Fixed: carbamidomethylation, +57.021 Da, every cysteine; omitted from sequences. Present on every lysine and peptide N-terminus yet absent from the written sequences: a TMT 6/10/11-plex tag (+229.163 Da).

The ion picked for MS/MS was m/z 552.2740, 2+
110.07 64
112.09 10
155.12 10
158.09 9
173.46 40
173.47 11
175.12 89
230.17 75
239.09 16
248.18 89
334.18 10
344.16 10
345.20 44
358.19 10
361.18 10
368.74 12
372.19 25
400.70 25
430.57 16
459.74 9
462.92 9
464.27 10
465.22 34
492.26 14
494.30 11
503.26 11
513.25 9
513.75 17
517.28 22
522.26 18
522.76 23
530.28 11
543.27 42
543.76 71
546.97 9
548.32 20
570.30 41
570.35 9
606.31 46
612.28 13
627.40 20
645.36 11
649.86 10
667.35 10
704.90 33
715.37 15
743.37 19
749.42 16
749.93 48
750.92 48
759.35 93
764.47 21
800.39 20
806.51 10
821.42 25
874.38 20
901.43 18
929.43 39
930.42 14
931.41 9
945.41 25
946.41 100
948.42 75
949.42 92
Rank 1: DFGGHGER
Chance of being right: 0.99
Other candidates: none close
Mods: only the fixed ones
Formula: C44[13C]4H71N14[15N]O15
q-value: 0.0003
Source protein: Putative RNA-binding protein (CTHT_0016200, G0S271)
Position in protein: 701-708
Stretches of unproven order: none
Fragment ions: 759.35 = y7; 175.12 = y1; 230.17 = intact tag; 543.76 = p-NH3++; 110.07 = immonium H; 606.31 = b4; 345.20 = b1; 543.27 = p-H2O++; 929.43 = b7; 465.22 = b7++; 400.70 = b6++; 372.19 = b5++; 800.39 = b6; 743.37 = b5; 901.43 = a7; 715.37 = a5; 492.26 = b2; 612.28 = y6; 112.09 = immonium R-NH3; 361.18 = y3; 344.16 = y3-NH3; 464.27 = a2; 158.09 = y1-NH3

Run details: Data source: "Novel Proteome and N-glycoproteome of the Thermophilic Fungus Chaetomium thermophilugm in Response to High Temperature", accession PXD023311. The biological material was derived from Thermochaetoides thermophila. Recorded for this sample: strain: CGMCC 3.17990; material: mycelium; medium: CCM medium; time: 3 days growth; temperature: 30, 50 and 55 °C mixed in one TMT set; fraction: 4. The enzyme used for digestion was trypsin. Instrument = Q Exactive Plus; fragmentation = HCD.